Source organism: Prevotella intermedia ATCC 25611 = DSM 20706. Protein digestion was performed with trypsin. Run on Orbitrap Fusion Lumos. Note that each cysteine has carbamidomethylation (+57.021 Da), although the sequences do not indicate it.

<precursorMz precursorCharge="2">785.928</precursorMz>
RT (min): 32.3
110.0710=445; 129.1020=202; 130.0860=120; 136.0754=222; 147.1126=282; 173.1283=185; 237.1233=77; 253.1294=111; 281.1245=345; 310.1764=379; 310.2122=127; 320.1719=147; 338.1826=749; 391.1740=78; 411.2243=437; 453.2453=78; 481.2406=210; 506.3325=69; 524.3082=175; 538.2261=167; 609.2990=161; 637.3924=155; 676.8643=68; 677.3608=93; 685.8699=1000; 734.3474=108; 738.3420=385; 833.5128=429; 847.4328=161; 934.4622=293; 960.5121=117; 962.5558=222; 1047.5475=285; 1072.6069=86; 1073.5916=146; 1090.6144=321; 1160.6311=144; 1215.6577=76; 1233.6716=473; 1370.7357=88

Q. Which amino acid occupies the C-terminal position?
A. Lysine, K.

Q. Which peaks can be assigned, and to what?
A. {"H immonium": 110.0710, "y1-H2O": 129.1020, "y1-NH3": 130.0860, "Y immonium": 136.0754, "y1": 147.1126, "a2": 173.1283, "internal HE[Methyl]-CO": 253.1294, "internal HE[Methyl]": 281.1245, "y2": 310.1764, "internal PVL": 310.2122, "b3-H2O": 320.1719, "b3": 338.1826, "y3": 411.2243, "a4": 453.2453, "b4": 481.2406, "y4": 524.3082, "internal HE[Methyl]QE": 538.2261, "b5": 609.2990, "y5": 637.3924, "y11-H2O^2+": 676.8643, "y11-NH3^2+": 677.3608, "y11^2+": 685.8699, "b6": 738.3420, "y7": 833.5128, "b8": 934.4622, "y8": 962.5558, "b9": 1047.5475, "y9-H2O": 1072.6069, "y9-NH3": 1073.5916, "y9": 1090.6144, "b10": 1160.6311, "y10-H2O": 1215.6577, "y10": 1233.6716, "y11": 1370.7357}

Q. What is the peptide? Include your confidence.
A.
  TVHE[Methyl]QEPVLLTYK: 90%

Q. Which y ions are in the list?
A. y1, y2, y3, y4, y5, y7, y8, y9, y10 and y11.